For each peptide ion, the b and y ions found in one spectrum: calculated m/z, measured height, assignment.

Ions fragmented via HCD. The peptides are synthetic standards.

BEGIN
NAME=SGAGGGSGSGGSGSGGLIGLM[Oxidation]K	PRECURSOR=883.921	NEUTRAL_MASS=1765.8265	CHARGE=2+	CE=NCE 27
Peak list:
145.061 / 34 <b2>,
147.113 / 82 <y1>,
216.098 / 32 <b3>,
273.119 / 50 <b4>,
294.148 / 296 <y2>,
330.141 / 59 <b5>,
387.162 / 75 <b6>,
407.232 / 94 <y3>,
464.254 / 999 <y4>,
474.194 / 98 <b7>,
531.216 / 45 <b8>,
577.338 / 288 <y5>,
618.248 / 91 <b9>,
647.327 / 21 <y15^2>,
675.269 / 26 <b10>,
690.422 / 44 <y6>,
690.843 / 27 <y16^2>,
719.354 / 48 <y17^2>,
732.291 / 55 <b11>,
747.443 / 72 <y7>,
747.865 / 117 <y18^2>,
776.375 / 250 <y19^2>,
804.465 / 185 <y8>,
811.894 / 107 <y20^2>,
819.323 / 58 <b12>,
840.404 / 75 <y21^2>,
876.344 / 24 <b13>,
891.497 / 92 <y9>,
948.518 / 260 <y10>,
963.376 / 36 <b14>,
1020.398 / 21 <b15>,
1035.550 / 158 <y11>,
1092.572 / 192 <y12>,
1149.593 / 406 <y13>,
1190.503 / 105 <b17>,
1236.625 / 183 <y14>,
1293.647 / 283 <y15>,
1303.587 / 183 <b18>,
1360.609 / 36 <b19>,
1380.679 / 119 <y16>,
1437.700 / 83 <y17>,
1473.693 / 50 <b20>,
1494.722 / 39 <y18>,
1551.743 / 22 <y19>,
1620.728 / 25 <b21>
END

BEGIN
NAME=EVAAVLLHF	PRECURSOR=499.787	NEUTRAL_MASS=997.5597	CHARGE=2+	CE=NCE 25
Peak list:
166.086 / 40 <y1>,
229.118 / 286 <b2>,
300.155 / 82 <b3>,
303.145 / 428 <y2>,
314.694 / 69 <y5^2>,
350.213 / 47 <y6^2>,
371.193 / 56 <b4>,
385.732 / 104 <y7^2>,
416.229 / 234 <y3>,
435.266 / 11 <y8^2>,
470.261 / 21 <b5>,
529.313 / 863 <y4>,
583.345 / 12 <b6>,
628.382 / 799 <y5>,
699.419 / 490 <y6>,
770.456 / 999 <y7>,
833.488 / 11 <b8>,
869.524 / 17 <y8>
END

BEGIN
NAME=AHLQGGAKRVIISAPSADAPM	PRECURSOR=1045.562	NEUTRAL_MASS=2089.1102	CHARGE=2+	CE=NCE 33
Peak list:
209.103 / 653 <b2>,
247.111 / 999 <y2>,
318.148 / 109 <y3>,
322.187 / 432 <b3>,
450.246 / 87 <b4>,
507.267 / 38 <b5>,
509.799 / 16 <b10^2>,
564.289 / 21 <b6>,
566.341 / 39 <b11^2>,
622.883 / 62 <b12^2>,
635.326 / 26 <b7>,
666.399 / 48 <b13^2>,
688.297 / 140 <y7>,
701.917 / 189 <b14^2>,
750.444 / 30 <b15^2>,
759.334 / 25 <y8>,
763.421 / 23 <b8>,
793.960 / 54 <b16^2>,
829.478 / 80 <b17^2>,
886.992 / 665 <b18^2>,
919.522 / 37 <b9>,
922.510 / 386 <b19^2>,
971.037 / 40 <b20^2>,
1010.044 / 18 <y20^2>,
1131.675 / 98 <b11>,
1244.759 / 141 <b12>,
1327.704 / 28 <y13>,
1331.791 / 42 <b13>,
1402.828 / 267 <b14>,
1640.879 / 66 <y17>,
1768.937 / 45 <y18>,
1772.977 / 196 <b18>,
1844.014 / 98 <b19>
END

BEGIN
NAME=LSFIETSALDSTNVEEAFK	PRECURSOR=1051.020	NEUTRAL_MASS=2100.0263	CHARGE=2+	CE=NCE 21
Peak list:
147.113 / 187 <y1>,
201.123 / 25 <b2>,
294.181 / 268 <y2>,
348.192 / 330 <b3>,
365.218 / 312 <y3>,
461.276 / 268 <b4>,
494.261 / 251 <y4>,
590.318 / 331 <b5>,
623.304 / 387 <y5>,
691.366 / 208 <b6>,
722.372 / 85 <y6>,
756.365 / 29 <y14^2>,
778.398 / 132 <b7>,
820.886 / 37 <y15^2>,
836.415 / 215 <y7>,
849.435 / 413 <b8>,
877.428 / 108 <y16^2>,
937.463 / 219 <y8>,
950.962 / 107 <y17^2>,
962.519 / 341 <b9>,
994.478 / 24 <y18^2>,
1024.495 / 499 <y9>,
1077.546 / 205 <b10>,
1139.521 / 999 <y10>,
1164.578 / 65 <b11>,
1252.606 / 779 <y11>,
1265.626 / 17 <b12>,
1323.643 / 474 <y12>,
1379.669 / 25 <b13>,
1410.675 / 381 <y13>,
1478.737 / 94 <b14>,
1511.722 / 355 <y14>,
1607.780 / 33 <b15>,
1640.765 / 237 <y15>,
1736.823 / 26 <b16>,
1753.849 / 18 <y16>,
1807.860 / 20 <b17>,
1954.928 / 17 <b18>
END

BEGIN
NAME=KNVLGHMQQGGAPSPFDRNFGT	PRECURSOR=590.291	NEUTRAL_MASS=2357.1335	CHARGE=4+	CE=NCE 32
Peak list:
120.066 / 152 <y1>,
177.087 / 46 <y2>,
217.131 / 71 <b6^3>,
243.145 / 22 <b2>,
325.193 / 42 <b6^2>,
342.214 / 24 <b3>,
346.183 / 17 <b9^3>,
365.191 / 25 <b10^3>,
384.198 / 14 <b11^3>,
390.713 / 14 <b7^2>,
454.742 / 55 <b8^2>,
455.298 / 26 <b4>,
469.238 / 21 <b14^3>,
477.227 / 400 <y8^2>,
512.319 / 8 <b5>,
518.771 / 86 <b9^2>,
547.282 / 65 <b10^2>,
569.270 / 33 <y10^2>,
575.793 / 384 <b11^2>,
594.299 / 85 <y5>,
611.311 / 999 <b12^2>,
649.378 / 53 <b6>,
659.838 / 40 <b13^2>,
679.002 / 38 <b19^3>,
703.354 / 132 <b14^2>,
709.326 / 202 <y6>,
728.025 / 14 <b20^3>,
780.419 / 48 <b7>,
856.395 / 197 <y7>,
908.477 / 39 <b8>,
953.448 / 250 <y8>,
1036.536 / 14 <b9>,
1040.480 / 38 <y9>,
1150.579 / 11 <b11>,
1221.616 / 37 <b12>
END

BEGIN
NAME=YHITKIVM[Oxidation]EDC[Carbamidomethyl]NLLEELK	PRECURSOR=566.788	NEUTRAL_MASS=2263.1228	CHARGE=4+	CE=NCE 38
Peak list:
147.113 / 354 <y1>,
260.197 / 460 <y2>,
301.130 / 999 <b2>,
389.239 / 108 <y3>,
414.214 / 296 <b3>,
428.258 / 22 <b7^2>,
501.776 / 44 <b8^2>,
515.261 / 69 <b4>,
518.282 / 513 <y4>,
566.297 / 60 <b9^2>,
623.810 / 225 <b10^2>,
631.366 / 672 <y5>,
703.826 / 21 <b11^2>,
744.450 / 71 <y6>,
756.440 / 88 <b6>,
760.847 / 22 <b12^2>,
855.509 / 80 <b7>
END

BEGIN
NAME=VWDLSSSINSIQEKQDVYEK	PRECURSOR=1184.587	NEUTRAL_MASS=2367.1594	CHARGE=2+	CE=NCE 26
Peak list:
147.113 / 67 <y1>,
276.155 / 271 <y2>,
286.155 / 194 <b2>,
401.182 / 697 <b3>,
439.219 / 723 <y3>,
514.266 / 159 <b4>,
538.287 / 480 <y4>,
601.298 / 140 <b5>,
653.314 / 348 <y5>,
688.330 / 82 <b6>,
775.362 / 105 <b7>,
781.373 / 311 <y6>,
840.926 / 120 <y14^2>,
884.442 / 220 <y15^2>,
888.446 / 139 <b8>,
909.468 / 374 <y7>,
915.947 / 109 <b16^2>,
927.958 / 316 <y16^2>,
965.481 / 58 <b17^2>,
984.500 / 999 <y17^2>,
1002.489 / 111 <b9>,
1038.510 / 286 <y8>,
1042.013 / 733 <y18^2>,
1047.013 / 62 <b18^2>,
1089.521 / 126 <b10>,
1111.534 / 199 <b19^2>,
1135.053 / 269 <y19^2>,
1166.569 / 866 <y9>,
1202.605 / 73 <b11>,
1279.653 / 236 <y10>,
1366.685 / 339 <y11>,
1459.706 / 104 <b13>,
1480.728 / 812 <y12>,
1593.812 / 275 <y13>,
1680.844 / 239 <y14>,
1715.860 / 102 <b15>,
1767.876 / 274 <y15>,
1830.887 / 194 <b16>,
1854.908 / 219 <y16>,
1929.955 / 201 <b17>
END

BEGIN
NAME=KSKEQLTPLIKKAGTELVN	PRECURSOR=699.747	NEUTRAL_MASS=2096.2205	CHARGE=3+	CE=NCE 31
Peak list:
133.061 / 999 <y1>,
216.134 / 69 <b2>,
232.129 / 406 <y2>,
344.229 / 57 <b3>,
357.711 / 47 <b6^2>,
408.235 / 218 <b7^2>,
456.761 / 107 <b8^2>,
473.272 / 24 <b4>,
513.303 / 103 <b9^2>,
569.845 / 63 <b10^2>,
601.330 / 97 <b5>,
641.890 / 61 <y12^2>,
697.940 / 34 <b12^2>,
703.362 / 33 <y7>,
714.414 / 150 <b6>,
733.459 / 64 <b13^2>,
812.493 / 33 <b15^2>,
812.985 / 77 <y15^2>,
815.462 / 434 <b7>,
831.457 / 46 <y8>,
877.015 / 211 <b16^2>,
877.507 / 252 <y16^2>,
933.557 / 839 <b17^2>,
959.552 / 59 <y9>,
983.091 / 426 <b18^2>,
985.070 / 74 <y18^2>,
1025.599 / 71 <b9>,
1072.636 / 41 <y10>,
1138.683 / 69 <b10>,
1266.778 / 44 <b11>,
1282.773 / 52 <y12>
END

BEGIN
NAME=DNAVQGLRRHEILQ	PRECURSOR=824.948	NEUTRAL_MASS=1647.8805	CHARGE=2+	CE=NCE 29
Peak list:
147.076 / 41 <y1>,
230.077 / 39 <b2>,
260.160 / 35 <y2>,
301.114 / 88 <b3>,
373.245 / 8 <y3>,
400.183 / 26 <b4>,
502.287 / 6 <y4>,
505.778 / 8 <b9^2>,
532.820 / 6 <y8^2>,
561.331 / 15 <y9^2>,
574.308 / 36 <b10^2>,
625.360 / 18 <y10^2>,
638.829 / 140 <b11^2>,
639.346 / 92 <y5>,
674.894 / 12 <y11^2>,
695.371 / 53 <b12^2>,
710.413 / 27 <y12^2>,
751.913 / 219 <b13^2>,
767.434 / 999 <y13^2>,
795.447 / 49 <y6>,
854.448 / 18 <b8>,
1010.549 / 26 <b9>
END